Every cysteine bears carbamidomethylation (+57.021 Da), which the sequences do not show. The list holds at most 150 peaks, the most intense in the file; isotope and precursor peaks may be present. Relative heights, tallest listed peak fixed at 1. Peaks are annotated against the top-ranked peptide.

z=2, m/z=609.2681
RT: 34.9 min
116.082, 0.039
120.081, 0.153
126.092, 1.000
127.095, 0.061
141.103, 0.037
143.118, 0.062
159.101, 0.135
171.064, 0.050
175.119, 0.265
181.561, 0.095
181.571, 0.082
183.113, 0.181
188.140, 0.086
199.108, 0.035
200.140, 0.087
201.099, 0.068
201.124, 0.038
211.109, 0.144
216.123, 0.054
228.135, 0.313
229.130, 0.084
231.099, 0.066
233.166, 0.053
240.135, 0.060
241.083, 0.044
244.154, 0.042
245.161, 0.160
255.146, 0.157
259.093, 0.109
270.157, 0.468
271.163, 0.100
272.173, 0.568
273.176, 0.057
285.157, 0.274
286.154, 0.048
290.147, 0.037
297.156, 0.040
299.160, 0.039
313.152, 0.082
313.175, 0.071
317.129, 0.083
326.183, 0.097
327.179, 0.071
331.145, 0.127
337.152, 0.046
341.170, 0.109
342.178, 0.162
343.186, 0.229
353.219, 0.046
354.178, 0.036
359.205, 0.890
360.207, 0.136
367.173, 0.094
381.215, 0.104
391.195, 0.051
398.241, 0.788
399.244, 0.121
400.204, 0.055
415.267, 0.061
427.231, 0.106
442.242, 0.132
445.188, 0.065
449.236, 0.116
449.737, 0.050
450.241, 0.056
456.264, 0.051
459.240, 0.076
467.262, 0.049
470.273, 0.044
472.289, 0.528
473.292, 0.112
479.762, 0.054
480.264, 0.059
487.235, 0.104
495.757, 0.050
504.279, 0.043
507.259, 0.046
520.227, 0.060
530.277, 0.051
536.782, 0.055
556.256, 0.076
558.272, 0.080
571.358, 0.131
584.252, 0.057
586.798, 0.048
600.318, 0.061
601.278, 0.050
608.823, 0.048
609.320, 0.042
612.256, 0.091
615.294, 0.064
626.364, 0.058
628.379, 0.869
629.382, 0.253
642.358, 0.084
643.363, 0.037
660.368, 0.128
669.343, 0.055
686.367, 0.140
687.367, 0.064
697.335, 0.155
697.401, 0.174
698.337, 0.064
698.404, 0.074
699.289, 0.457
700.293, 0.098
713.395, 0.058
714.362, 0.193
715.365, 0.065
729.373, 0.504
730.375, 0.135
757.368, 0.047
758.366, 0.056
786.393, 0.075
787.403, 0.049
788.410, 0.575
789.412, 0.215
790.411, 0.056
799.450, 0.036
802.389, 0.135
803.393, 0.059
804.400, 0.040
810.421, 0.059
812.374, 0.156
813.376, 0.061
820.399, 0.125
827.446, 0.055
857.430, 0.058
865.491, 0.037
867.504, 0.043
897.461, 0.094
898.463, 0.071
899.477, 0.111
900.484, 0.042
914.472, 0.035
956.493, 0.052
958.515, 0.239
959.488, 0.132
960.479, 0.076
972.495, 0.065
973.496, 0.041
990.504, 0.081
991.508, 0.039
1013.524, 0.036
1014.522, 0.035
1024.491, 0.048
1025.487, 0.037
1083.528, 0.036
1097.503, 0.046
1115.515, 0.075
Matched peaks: 120.081 immonium F, 175.119 y1, 231.099 a2, 241.083 b2-H2O, 259.093 b2, 612.256 y4, 699.289 y5, 700.293 y5 isotope, 812.374 y6, 813.376 y6 isotope
Best hit: EEFISCYNR
Confidence: fairly confident
Alternatives: -
Modified residues: only the fixed ones | Chemical formula: C52H76N14O18S | Calculated monoisotopic mass: 1216.5183 Da | Matched intensity: 8% | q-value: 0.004 | Protein match: Mitochondrial nuclease (NUC1, P08466) | Species: Saccharomyces cerevisiae | Observed mass: 1216.522 Da

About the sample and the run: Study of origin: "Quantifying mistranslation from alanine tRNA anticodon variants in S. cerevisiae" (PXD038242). The specimen is from Saccharomyces cerevisiae. Bead-beating lysis, reduction/alkylation, LysC digestion (or Sulfo-NHS acetylation plus trypsin for Lys variants), C18 stage-tip desalting; C18 nanoLC 95-min gradient, Orbitrap Eclipse data-dependent HCD MS/MS. Sample conditions: material: cells; medium: medium lacking leucine and uracil. Peptides were produced with trypsin as the protease. Recorded with HCD fragmentation (instrument: Orbitrap Eclipse).